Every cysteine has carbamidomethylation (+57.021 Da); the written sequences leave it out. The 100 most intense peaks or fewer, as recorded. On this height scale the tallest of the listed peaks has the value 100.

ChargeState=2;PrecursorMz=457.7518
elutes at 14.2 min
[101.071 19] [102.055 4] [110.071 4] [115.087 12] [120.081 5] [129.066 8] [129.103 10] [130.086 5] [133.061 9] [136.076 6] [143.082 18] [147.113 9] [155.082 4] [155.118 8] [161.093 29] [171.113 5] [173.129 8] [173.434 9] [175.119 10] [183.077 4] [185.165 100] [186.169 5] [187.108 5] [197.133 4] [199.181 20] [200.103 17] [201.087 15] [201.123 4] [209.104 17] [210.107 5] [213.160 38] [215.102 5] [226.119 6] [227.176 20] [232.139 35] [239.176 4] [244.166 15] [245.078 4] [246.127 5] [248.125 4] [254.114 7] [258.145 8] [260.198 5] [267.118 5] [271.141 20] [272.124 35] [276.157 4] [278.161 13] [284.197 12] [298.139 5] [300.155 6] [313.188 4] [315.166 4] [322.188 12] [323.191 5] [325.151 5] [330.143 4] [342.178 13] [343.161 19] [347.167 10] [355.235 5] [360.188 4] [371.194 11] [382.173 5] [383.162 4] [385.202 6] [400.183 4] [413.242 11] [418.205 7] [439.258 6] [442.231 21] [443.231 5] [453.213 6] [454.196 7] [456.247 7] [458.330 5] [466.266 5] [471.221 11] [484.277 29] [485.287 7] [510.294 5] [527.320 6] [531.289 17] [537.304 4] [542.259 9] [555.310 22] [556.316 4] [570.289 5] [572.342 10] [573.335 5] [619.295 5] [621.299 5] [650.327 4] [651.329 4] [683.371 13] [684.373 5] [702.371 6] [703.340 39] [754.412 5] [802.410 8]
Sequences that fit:
1. IVAEAAQAAA [secure]
Modified residues: none | Elemental formula: C39H67N11O14 | Calculated mass: 913.4869 Da | Precursor error: +2.3 ppm | Matched intensity: 43% | Measured neutral mass: 913.489 Da | Cleavage: one end was not made by the enzyme
Interpreted peaks: 161.093 y2, 360.188 y4, 213.160 b2, 284.197 b3, 413.242 b4, 484.277 b5, 555.310 b6, 683.371 b7, 754.412 b8, 143.082 y2-H2O, 342.178 y4-H2O, 343.161 y4-NH3, 466.266 b5-H2O, 537.304 b6-H2O, 185.165 a2, 527.320 a6, 254.114 int(AEA-H2O), 271.141 int(AAQ), 272.124 int(AEA), 300.155 int(VAE), 371.194 int(VAEA), 400.183 int(EAAQ), 101.071 immonium Q, 102.055 immonium E, 186.169 a2 isotope, 556.316 b6 isotope, 684.373 b7 isotope

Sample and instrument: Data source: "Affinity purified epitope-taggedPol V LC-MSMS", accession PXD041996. Source species: Arabidopsis thaliana. Conditions of this sample: strain: T87 cell line; material: cultured cells; genotype: stably expressing 3xFLAG-10xHis-NRPE1 and GFP; extract: anti-FLAG affinity purified Pol V complex; medium: JPL3 medium. The proteins underwent trypsin digestion. Run on Q Exactive, fragmented with HCD.